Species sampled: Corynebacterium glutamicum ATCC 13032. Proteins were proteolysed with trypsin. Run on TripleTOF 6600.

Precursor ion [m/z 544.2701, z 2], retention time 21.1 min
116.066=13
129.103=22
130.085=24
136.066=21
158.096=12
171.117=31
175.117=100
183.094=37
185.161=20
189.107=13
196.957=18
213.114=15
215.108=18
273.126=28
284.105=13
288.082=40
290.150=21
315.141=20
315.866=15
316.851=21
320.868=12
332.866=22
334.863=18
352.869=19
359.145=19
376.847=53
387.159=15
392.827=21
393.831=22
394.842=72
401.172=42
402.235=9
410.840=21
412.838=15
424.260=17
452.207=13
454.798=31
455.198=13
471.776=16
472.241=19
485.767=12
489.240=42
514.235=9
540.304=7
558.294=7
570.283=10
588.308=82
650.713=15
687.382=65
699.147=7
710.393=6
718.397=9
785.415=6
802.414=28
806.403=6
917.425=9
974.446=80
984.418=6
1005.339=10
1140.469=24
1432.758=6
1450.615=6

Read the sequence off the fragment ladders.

Precursor m/z 544.2701 at 2+ works out to 1086.526 Da neutral mass.

y series read C-terminus first; origin at water plus a proton (19.018):
y1 175.117: +156.099 = R
y2 290.150: +115.033 = D
y4 489.240: +199.090 = a gap that could be A + Q
y5 588.308: +99.068 = V
y6 687.382: +99.074 = V
y7 802.414: +115.032 = D
y8 917.425: +115.011 = D
y9 974.446: +57.021 = G
From the final y ion to the whole peptide (MH+): 113.09 = L/I

Sequence with mass gaps: LGDDVV[gap 199.090]DR. L stands for leucine or isoleucine, which have the same mass.

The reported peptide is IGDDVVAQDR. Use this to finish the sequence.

199.090: AQ, 199.096 by calculation
Peptide mass: 1086.531 Da (calculated).

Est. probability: 99%
Assigned peaks:
  158.096 y1-17
  175.117 y1
  288.082 int. GDD
  290.150 y2
  401.172 b4
  489.240 y4
  588.308 y5
  687.382 y6
  802.414 y7
  917.425 y8
  974.446 y9